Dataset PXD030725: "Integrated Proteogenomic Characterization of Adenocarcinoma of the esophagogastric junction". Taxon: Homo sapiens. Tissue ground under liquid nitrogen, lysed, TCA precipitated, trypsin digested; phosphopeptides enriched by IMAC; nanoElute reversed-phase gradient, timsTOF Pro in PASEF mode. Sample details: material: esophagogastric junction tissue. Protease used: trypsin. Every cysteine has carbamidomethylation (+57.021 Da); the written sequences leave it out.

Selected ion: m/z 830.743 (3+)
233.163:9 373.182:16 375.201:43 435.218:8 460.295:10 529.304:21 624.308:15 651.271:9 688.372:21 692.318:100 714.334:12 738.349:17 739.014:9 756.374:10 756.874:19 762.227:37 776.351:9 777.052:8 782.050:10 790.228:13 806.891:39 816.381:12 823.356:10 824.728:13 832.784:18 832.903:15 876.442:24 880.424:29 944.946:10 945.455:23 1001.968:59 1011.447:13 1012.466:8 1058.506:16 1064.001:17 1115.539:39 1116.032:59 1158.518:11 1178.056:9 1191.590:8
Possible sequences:
1. FINLNEFTTYGSEESTKPASVR, strong, 90%
Calculated mass: 2489.2074 Da; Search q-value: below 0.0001; Protein: Mediator of RNA polymerase II transcription subunit 24 (MED24, O75448); Neutral mass: 2489.207 Da; Order not fixed by the main ion series: F1-I2, T9-Y10, G11-K17, P18-R22
Peak annotations:
- 1001.968: y18++
- 1116.032: y20++ isotope
- 375.201: b3
- 806.891: y15++
- 1115.539: y20++
- 880.424: y16++
- 529.304: y5
- 1058.506: y19++
- 624.308: y12++
- 824.728: p-H2O+++
- 714.334: b6-NH3
- 756.374: y14++
- 944.946: y17++
- 233.163: a2